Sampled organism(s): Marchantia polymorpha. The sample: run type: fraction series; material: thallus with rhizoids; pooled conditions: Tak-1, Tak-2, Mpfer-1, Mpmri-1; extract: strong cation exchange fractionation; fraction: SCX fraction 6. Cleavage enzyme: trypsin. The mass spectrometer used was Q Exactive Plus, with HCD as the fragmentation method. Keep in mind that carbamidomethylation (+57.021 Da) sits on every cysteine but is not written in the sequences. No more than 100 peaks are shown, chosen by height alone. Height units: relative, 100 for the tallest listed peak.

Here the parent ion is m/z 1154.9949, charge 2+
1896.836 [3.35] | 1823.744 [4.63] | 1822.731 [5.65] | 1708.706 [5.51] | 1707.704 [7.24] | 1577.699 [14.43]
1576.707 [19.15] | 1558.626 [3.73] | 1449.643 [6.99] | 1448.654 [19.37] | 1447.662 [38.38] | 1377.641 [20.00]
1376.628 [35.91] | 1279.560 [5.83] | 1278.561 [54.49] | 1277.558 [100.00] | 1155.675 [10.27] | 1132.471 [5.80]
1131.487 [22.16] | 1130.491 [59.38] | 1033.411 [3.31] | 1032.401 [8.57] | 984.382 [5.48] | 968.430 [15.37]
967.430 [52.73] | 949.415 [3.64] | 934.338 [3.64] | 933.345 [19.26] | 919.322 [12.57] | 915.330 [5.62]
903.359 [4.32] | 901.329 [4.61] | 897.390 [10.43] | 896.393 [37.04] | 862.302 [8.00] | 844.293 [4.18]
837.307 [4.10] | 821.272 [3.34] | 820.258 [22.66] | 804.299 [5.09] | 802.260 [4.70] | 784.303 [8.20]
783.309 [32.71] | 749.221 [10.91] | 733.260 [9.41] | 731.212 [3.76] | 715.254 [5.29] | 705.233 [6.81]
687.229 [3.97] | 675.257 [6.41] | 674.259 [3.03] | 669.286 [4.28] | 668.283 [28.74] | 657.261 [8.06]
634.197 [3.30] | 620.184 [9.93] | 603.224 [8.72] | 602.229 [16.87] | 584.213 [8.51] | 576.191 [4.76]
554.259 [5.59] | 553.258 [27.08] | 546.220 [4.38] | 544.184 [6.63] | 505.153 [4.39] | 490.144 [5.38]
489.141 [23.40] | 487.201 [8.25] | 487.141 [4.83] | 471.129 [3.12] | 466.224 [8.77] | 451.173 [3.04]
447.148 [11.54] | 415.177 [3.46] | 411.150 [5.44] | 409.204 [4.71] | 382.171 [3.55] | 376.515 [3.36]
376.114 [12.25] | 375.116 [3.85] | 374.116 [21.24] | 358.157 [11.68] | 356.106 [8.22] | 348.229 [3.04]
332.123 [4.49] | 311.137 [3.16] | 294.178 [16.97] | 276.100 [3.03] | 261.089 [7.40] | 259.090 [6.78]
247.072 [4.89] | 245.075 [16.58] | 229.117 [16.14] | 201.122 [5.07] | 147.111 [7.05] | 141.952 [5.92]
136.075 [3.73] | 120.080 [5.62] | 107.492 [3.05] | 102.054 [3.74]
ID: IDEEDMEAVFYALDDSGDFK
Confidence: 99%
Also possible: none
PTMs: none
Molecular formula: C101H145N21O39S
Precursor mass error: +1.0 ppm
Matched intensity: 79%
Peak identities: {"102.054": "E immonium", "120.080": "F immonium", "136.075": "Y immonium", "147.111": "y1", "201.122": "a2", "229.117": "b2", "245.075": "internal-DE", "247.072": "internal-DM", "259.090": "internal-EE", "261.089": "internal-ME", "294.178": "y2", "311.137": "internal-FY", "332.123": "internal-MEA", "356.106": "internal-DEE-H2O", "358.157": "b3", "374.116": "internal-DEE", "375.116": "internal-DEE M+1", "376.114": "internal-EDM", "382.171": "internal-FYA", "409.204": "y3", "415.177": "internal-ALDD", "447.148": "internal-DMEA", "466.224": "y4", "487.201": "b4", "489.141": "internal-DEED", "490.144": "internal-DEED M+1", "505.153": "internal-EEDM", "553.258": "y5", "554.259": "y5 M+1", "584.213": "b5-H2O", "602.229": "b5", "668.283": "y6", "669.286": "y6 M+1", "715.254": "b6-H2O", "733.260": "b6", "783.309": "y7", "844.293": "b7-H2O", "862.302": "b7", "896.393": "y8", "897.390": "y8 M+1", "915.330": "b8-H2O", "933.345": "b8", "949.415": "y9-H2O", "967.430": "y9", "968.430": "y9 M+1", "1032.401": "b9", "1033.411": "b9 M+1", "1130.491": "y10", "1131.487": "y10 M+1", "1277.558": "y11", "1278.561": "y11 M+1", "1279.560": "y11 M+2", "1376.628": "y12", "1377.641": "y12 M+1", "1447.662": "y13", "1448.654": "y13 M+1", "1576.707": "y14", "1577.699": "y14 M+1"}